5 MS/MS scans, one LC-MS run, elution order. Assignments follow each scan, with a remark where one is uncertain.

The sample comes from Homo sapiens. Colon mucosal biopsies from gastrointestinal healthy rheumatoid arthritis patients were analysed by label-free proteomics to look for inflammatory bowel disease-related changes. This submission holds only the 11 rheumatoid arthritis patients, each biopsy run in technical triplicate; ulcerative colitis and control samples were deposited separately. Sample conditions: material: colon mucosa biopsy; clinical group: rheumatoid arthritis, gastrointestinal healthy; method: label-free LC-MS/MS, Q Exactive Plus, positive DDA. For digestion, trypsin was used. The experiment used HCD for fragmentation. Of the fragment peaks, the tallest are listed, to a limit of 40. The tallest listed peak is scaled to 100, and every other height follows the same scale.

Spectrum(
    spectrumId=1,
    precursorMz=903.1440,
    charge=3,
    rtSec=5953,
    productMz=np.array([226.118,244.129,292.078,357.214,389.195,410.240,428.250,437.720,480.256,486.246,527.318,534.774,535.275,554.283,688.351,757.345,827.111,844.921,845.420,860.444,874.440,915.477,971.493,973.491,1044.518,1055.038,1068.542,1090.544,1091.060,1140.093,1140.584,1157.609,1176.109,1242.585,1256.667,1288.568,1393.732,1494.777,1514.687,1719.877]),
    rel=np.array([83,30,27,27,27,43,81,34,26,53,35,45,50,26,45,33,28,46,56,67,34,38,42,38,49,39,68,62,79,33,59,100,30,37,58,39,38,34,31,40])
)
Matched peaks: int. PQ = 226.118, int. DK = 244.129, b3 = 357.214, b4-H2O = 410.240, b4 = 428.250, y4 = 480.256, b5 = 527.318, y6 = 688.351, y15^2 = 860.444, y8 = 915.477, y9 = 1044.518, y18^2 = 1055.038, y19^2 = 1090.544, y20^2 = 1140.093, y10-NH3 = 1140.584, y10 = 1157.609, b22-H2O^2 = 1176.109, y11 = 1256.667, y12 = 1393.732, y13 = 1494.777, y15 = 1719.877
Proposed peptide: IDKAVAFQNPQTHVIENLHAAAYR as its M+1 isotope, strong, 90%
Mods: none
Stretches of unproven order: I1-K3, F7-N9, P10-Q11, N17-L18, H19-A20, A21-R24

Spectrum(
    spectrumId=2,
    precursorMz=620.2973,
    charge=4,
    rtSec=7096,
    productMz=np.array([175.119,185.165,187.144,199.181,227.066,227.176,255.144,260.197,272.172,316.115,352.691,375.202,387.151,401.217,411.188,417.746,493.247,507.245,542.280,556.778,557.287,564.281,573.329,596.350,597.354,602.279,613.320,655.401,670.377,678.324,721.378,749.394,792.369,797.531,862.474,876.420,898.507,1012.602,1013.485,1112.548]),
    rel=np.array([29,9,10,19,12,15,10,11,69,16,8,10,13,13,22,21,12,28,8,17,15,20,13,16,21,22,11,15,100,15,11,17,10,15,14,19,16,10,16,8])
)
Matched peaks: y1 = 175.119, b2-NH3 = 227.066, y2-NH3 = 255.144, y2 = 272.172, y3 = 401.217, b8^2 = 507.245, b9^2 = 556.778, y4 = 564.281, b10^2 = 613.320, y5 = 678.324, y6 = 792.369, b7 = 876.420, b8 = 1013.485, b9 = 1112.548
Proposed peptide: DQTIRFDHVITNMNNNYEPR as its M+1 isotope, strong, 85%
Mods: none
Stretches of unproven order: D1-D7, T11-N14

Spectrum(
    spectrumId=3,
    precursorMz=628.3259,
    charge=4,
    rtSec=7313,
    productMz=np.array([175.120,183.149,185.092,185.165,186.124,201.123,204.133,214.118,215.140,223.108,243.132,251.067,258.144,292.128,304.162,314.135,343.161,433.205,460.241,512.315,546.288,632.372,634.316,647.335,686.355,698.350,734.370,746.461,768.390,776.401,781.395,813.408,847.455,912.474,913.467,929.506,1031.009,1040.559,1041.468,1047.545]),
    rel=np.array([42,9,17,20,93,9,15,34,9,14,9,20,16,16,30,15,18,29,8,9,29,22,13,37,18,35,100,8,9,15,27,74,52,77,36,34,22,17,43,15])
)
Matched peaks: y1 = 175.120, int. LS = 201.123, int. TL = 215.140, int. LE = 243.132, int. YQ = 292.128, y2 = 304.162, y3 = 433.205, int. KTTE = 460.241, b4 = 512.315, y4 = 546.288, y10^2 = 634.316, y5 = 647.335, b12^2 = 686.355, y6 = 734.370, b7 = 813.408, y7 = 847.455, b8 = 912.474, b9 = 1040.559
Proposed peptide: RLLEGEDVKTTEYQLSTLEER as its M+1 isotope, strong, 90%
Mods: none
Stretches of unproven order: R1-E4, G5-D7, Y13-Q14

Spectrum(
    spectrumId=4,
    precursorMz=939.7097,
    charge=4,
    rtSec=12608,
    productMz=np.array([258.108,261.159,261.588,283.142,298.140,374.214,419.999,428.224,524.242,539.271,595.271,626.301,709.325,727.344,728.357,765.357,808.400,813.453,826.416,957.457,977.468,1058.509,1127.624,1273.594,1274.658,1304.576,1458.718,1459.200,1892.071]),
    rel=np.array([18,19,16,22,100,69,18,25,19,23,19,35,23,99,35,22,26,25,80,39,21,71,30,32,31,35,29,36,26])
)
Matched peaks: int. GGPA = 283.142, b3-H2O = 298.140, y3 = 374.214, y10^2 = 595.271, y5 = 626.301, b8-H2O = 709.325, y6 = 727.344, y7-H2O = 808.400, y7 = 826.416, y8 = 957.457, y9 = 1058.509, y22^2 = 1273.594, y11 = 1304.576
Proposed peptide: VSEGGPAEIAGLQIGDKIMQVNGWDMTMVTHDQAR as its M+1 isotope, strong, 90%
Mods: none
Stretches of unproven order: V1-Q13, I14-W24, H31-D32, Q33-R35

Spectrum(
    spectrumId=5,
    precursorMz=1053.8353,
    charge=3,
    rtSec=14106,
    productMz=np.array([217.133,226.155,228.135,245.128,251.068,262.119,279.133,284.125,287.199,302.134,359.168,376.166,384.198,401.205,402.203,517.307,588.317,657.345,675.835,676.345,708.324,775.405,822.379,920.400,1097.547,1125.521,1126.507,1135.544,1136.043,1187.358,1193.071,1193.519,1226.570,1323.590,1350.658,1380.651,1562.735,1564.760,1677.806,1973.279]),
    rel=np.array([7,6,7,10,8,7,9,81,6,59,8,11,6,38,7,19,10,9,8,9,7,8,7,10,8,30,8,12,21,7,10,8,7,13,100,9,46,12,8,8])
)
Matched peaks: int. PF-CO = 217.133, int. PK = 226.155, int. LN = 228.135, int. PF = 245.128, int. NF = 262.119, b3-H2O = 284.125, b3 = 302.134, int. FNP = 359.168, int. PFM = 376.166, b4 = 401.205, y4 = 517.307, y11^2 = 675.835, b7 = 775.405, y9 = 1125.521, y19-H2O^2 = 1126.507, y19^2 = 1135.544, y19^2 M+1 = 1136.043, y22^2 = 1323.590, y11 = 1350.658, y13 = 1562.735
Proposed peptide: DSVVLNFN[Deamidated]PFMAFNPDPKSEYNDQLTR, weak, 55%; DSVVLNFNPFMAFNPDPKSEYNDQLTR as its M+1 isotope, very weak, 15%; DSVVLN[Deamidated]FNPFMAFNPDPKSEYNDQLTR, very weak, 15%